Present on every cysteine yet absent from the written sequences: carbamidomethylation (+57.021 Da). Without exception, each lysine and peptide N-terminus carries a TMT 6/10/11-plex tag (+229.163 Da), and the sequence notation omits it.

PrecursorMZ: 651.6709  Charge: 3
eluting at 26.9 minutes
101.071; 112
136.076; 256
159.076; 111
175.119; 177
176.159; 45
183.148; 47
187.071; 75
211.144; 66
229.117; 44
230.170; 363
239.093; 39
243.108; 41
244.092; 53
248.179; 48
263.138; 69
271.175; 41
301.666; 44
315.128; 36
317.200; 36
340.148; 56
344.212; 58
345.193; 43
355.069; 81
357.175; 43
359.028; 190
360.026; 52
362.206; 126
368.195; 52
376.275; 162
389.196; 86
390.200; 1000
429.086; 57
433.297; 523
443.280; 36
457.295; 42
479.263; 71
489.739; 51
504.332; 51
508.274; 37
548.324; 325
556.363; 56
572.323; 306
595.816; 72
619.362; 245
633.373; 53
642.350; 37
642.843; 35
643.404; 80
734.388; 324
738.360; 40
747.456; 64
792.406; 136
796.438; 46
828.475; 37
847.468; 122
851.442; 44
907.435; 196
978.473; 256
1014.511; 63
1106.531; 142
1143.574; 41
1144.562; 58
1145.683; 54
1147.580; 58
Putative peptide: VNEYGN(+0.98)AQLDADGK
ID confidence: 99%
Lower-ranked matches: none
PTMs: deamidation on N6
Elemental formula: C78[13C]8H135N19[15N]2O30
Monoisotopic mass: 1951.9893 Da
Precursor mass error: +0.8 ppm
Bonds covered: 11 of 13
Order taken from the database: V1-N2, Y4-G5
Fragment ions:
- imm(Q), 101.07
- imm(Y), 136.08
- int N(+0.98)A-CO, 159.08
- int N(+0.98)A, 187.07
- int LD, 229.12
- cleaved tag, 230.17
- int NE, 244.09
- int N(+0.98)AQ, 315.13
- int QLD, 357.18
- y(1)+, 376.28
- y(2)+, 433.30
- b(2)+, 443.28
- y(7)-H2O++, 479.26
- y(3)+, 548.32
- b(3)+, 572.32
- y(4)+, 619.36
- y(5)+, 734.39
- b(5)+, 792.41
- y(6)+, 847.47
- b(6)+, 907.44
- b(7)+, 978.47
- b(8)+, 1106.53
- y(9)-H2O+, 1143.57
- y(9)-NH3+, 1144.56

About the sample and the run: The sample under study is from Oceanidesulfovibrio marinus. Protease: trypsin. Tandem mass spectra were obtained on Q Exactive Plus by means of HCD fragmentation.